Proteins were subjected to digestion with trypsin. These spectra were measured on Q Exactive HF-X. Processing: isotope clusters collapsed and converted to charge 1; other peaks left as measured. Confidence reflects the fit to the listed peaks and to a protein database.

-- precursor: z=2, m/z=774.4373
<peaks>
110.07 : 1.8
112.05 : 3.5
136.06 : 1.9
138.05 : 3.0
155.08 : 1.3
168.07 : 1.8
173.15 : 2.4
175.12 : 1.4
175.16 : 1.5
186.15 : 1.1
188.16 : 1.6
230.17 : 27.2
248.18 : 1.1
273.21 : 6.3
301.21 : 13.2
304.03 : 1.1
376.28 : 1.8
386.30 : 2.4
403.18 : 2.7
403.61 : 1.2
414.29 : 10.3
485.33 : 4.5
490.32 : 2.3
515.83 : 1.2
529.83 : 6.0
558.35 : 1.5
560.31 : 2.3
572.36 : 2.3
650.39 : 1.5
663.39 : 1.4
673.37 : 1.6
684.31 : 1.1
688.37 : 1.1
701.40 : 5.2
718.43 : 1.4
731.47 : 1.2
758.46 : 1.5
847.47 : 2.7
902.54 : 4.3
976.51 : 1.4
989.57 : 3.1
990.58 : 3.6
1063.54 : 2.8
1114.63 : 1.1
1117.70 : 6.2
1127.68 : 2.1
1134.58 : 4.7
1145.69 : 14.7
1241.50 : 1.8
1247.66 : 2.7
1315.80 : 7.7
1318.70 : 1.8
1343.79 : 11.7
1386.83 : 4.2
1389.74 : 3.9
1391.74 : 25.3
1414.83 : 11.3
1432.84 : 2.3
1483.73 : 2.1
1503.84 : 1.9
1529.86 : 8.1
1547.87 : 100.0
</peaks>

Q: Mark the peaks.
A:
  403.18 y(4)
  847.47 y(6) +K[TMT6plex]S
  976.51 y(7) +E
  1063.54 y(8) +S
  1134.58 y(9) +A
  1247.66 y(10) +L
  301.21 b(1) +[TMT6plex]-A
  414.29 b(2) +L
  485.33 b(3) +A
  572.36 b(4) +S
  701.40 b(5) +E
  529.83 b(6)^2 +K[TMT6plex]
  1145.69 b(7) +S
  1343.79 b(9) +PT
  1414.83 b(10) +A
  1127.68 b(7)-H2O
  663.39 b(9)-H2O^2
  273.21 a(1)
  386.30 a(2)
  1117.70 a(7)
  1315.80 a(9)
  1386.83 a(10)
  1547.87 precursor
  230.17 whole tag

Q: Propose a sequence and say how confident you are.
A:
1) [TMT6plex]-ALASEK[TMT6plex]SPTAD (prob. 0.99)

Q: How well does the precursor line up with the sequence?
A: m/z calculated: 774.4377. Resulting error: -0.5 ppm.

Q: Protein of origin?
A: Ladinin-1 (LAD1, O00515), residues 266 to 276.